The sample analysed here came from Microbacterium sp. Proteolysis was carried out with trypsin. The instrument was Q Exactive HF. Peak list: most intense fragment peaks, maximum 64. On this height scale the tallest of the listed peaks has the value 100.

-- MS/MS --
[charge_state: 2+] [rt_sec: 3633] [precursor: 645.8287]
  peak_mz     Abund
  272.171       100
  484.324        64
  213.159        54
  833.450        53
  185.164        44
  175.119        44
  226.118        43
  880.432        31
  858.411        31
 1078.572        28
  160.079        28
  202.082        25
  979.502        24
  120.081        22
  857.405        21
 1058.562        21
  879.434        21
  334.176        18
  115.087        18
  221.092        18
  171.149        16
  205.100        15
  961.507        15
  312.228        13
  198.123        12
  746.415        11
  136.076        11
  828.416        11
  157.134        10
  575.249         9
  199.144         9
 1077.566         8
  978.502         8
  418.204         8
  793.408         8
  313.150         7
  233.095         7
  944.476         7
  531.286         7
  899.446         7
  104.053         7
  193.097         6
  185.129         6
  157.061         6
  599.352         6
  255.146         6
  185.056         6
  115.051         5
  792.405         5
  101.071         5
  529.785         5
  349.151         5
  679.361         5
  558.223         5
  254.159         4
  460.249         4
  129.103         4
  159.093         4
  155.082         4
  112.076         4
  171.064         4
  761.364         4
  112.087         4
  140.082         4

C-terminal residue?
R, arginine.

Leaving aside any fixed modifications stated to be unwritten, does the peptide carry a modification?
No, nothing to report.

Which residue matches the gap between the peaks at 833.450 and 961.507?
A difference of 128.057 is observed; it matches glutamine (Q), residue mass 128.059.

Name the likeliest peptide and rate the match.
1) MTPQSFDPVLR, probability 99%

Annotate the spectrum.
101.071 = immonium Q | 104.053 = immonium M | 112.087 = immonium R-NH3 | 120.081 = immonium F | 175.119 = y1 | 205.100 = a2 | 233.095 = b2 | 313.150 = int. PQS | 484.324 = y4 | 529.785 = y9 2+ | 599.352 = y5 | 746.415 = y6 | 833.450 = y7 | 944.476 = y8-NH3 | 961.507 = y8 | 1058.562 = y9
Likely interfering peptide: LVVVSNFAGVER (2+), giving 213.159 = b2 | 312.228 = b3 | 460.249 = y4 | 531.286 = y5 | 879.434 = y8 | 978.502 = y9 | 1077.566 = y10